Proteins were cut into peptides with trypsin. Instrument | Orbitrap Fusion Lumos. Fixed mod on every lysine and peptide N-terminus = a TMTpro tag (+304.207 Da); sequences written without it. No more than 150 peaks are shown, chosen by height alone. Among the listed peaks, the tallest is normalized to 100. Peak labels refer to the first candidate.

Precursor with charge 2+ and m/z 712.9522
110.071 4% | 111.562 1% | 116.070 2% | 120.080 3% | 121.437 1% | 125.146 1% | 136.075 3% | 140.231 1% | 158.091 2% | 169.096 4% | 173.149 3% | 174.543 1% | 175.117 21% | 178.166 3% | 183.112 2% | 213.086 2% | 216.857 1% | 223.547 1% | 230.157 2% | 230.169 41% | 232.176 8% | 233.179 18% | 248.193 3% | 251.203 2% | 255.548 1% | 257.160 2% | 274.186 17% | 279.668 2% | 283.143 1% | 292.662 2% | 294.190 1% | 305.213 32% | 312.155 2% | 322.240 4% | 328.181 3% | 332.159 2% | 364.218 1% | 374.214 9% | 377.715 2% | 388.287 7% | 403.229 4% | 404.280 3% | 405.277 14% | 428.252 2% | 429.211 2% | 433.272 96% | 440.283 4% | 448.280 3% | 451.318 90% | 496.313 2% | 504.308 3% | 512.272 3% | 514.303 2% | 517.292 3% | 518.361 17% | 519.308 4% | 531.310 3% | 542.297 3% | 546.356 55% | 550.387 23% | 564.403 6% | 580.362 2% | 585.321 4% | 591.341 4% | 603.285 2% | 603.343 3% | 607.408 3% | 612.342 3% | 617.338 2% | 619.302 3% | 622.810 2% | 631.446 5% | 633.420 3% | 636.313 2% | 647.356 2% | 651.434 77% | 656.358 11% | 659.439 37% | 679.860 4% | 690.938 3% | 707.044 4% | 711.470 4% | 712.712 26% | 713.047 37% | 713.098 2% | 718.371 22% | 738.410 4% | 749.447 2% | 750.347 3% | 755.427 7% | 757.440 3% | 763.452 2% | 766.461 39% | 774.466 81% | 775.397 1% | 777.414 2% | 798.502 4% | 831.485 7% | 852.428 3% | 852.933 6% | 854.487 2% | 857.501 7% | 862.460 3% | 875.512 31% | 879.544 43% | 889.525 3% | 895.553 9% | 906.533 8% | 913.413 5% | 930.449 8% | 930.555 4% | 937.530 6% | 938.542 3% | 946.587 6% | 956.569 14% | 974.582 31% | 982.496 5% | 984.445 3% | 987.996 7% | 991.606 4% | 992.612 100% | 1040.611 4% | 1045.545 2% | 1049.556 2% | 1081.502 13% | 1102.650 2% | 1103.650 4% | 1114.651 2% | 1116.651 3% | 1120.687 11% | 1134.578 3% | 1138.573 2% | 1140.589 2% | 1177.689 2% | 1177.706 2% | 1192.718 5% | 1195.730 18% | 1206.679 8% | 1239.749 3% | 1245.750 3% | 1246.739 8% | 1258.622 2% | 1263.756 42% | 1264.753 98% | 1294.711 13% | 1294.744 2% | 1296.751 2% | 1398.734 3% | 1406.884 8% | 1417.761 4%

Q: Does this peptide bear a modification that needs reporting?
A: Modifications to report: none.

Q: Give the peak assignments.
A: 451.318 y1 +K, 550.387 y2 +V, 651.434 y3 +T, 766.461 y4 +D, 879.544 y5 +L, 433.272 b1 +Q, 546.356 b2 +I, 659.439 b3 +L, 774.466 b4 +D, 875.512 b5 +T, 974.582 b6 +V, 633.420 y3-H2O, 757.440 b4-NH3, 857.501 b5-H2O, 956.569 b6-H2O, 405.277 a1, 518.361 a2, 631.446 a3, 946.587 a6, 305.213 tag ion

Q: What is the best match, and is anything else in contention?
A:
1. QILDTVK - 99%

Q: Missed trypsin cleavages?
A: Missed sites: 0.

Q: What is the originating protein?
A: Mitofusin-1 (Mfn1, Q811U4), residues 346 to 352.